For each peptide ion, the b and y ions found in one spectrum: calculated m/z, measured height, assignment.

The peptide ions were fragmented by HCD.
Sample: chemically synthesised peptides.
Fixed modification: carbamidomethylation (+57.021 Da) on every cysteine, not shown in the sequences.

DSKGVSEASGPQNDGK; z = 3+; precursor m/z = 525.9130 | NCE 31
147.113 <24> (y1)
203.066 <4> (b2)
204.134 <41> (y2)
217.106 <4> (y4++)
319.161 <9> (y3)
329.661 <98> (y6++)
352.167 <13> (b7++)
358.172 <52> (y7++)
387.685 <7> (b8++)
388.183 <7> (b4)
401.688 <26> (y8++)
431.201 <6> (b9++)
433.204 <31> (y4)
437.207 <11> (y9++)
459.712 <5> (b10++)
487.251 <21> (b5)
508.238 <7> (b11++)
561.263 <19> (y5)
574.283 <17> (b6)
629.289 <7> (b13++)
658.315 <100> (y6)
703.326 <63> (b7)
715.337 <76> (y7)
774.363 <32> (b8)
802.369 <68> (y8)
873.406 <13> (y9)
918.416 <8> (b10)

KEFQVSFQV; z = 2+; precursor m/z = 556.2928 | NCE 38
118.086 <97> (y1)
246.145 <47> (y2)
258.145 <41> (b2)
267.140 <18> (b4++)
316.674 <3> (b5++)
360.190 <32> (b6++)
393.213 <7> (y3)
405.213 <46> (b3)
533.272 <100> (b4)
632.340 <89> (b5)
719.372 <87> (b6)
866.441 <29> (b7)
994.499 <7> (b8)

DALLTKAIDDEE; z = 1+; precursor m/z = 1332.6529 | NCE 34
187.071 <18> (b2)
300.155 <100> (b3)
392.130 <1> (y3)
413.239 <40> (b4)
507.157 <1> (y4)
514.287 <37> (b5)
620.241 <2> (y5)
642.382 <12> (b6)
691.278 <2> (y6)
713.419 <80> (b7)
819.373 <24> (y7)
826.503 <26> (b8)
920.421 <18> (y8)
941.530 <14> (b9)
1033.505 <4> (y9)
1056.557 <7> (b10)
1146.589 <2> (y10)
1185.600 <2> (b11)
1217.626 <2> (y11)

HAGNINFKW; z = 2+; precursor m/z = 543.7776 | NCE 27
205.097 <32> (y1)
209.103 <42> (b2)
304.151 <7> (b6++)
333.192 <30> (y2)
377.685 <4> (b7++)
380.168 <16> (b4)
441.733 <6> (b8++)
480.261 <7> (y3)
493.252 <26> (b5)
594.303 <5> (y4)
607.295 <62> (b6)
754.363 <100> (b7)
821.430 <3> (y6)
878.452 <33> (y7)
882.458 <25> (b8)
949.489 <22> (y8)